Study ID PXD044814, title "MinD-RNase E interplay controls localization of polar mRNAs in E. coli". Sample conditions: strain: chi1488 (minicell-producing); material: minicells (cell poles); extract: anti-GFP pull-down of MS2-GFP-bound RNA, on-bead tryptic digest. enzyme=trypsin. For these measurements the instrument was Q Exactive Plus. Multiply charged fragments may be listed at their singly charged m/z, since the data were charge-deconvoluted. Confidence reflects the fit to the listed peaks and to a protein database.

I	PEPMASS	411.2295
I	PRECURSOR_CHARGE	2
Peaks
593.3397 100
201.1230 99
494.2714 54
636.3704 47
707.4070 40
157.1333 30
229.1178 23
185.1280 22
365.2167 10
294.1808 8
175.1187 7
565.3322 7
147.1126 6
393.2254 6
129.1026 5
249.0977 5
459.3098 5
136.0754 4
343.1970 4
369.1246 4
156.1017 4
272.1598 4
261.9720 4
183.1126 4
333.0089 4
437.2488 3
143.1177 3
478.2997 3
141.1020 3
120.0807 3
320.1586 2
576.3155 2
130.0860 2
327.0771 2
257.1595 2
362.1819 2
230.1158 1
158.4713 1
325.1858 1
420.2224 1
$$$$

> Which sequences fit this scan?
  DIVGYVR: 90%

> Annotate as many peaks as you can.
- 175.12: y1 +R
- 437.25: y3 +YV
- 494.27: y4 +G
- 593.34: y5 +V
- 229.12: b2 +DI
- 257.16: y2-NH3
- 420.22: y3-NH3
- 576.32: y5-NH3
- 201.12: a2
- 320.16: internal-VGY
- 136.08: Y immonium

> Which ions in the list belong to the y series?
y1, y3, y4 and y5.

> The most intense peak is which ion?
Ion: y5. m/z: 593.3397. Corresponds to the last 5 residues (VGYVR), charge 1+.

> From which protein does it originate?
Bifunctional protein PutA (putA, P09546), residues 671 to 677.

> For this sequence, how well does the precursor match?
Theoretical m/z 411.2294; mass error +0.2 ppm.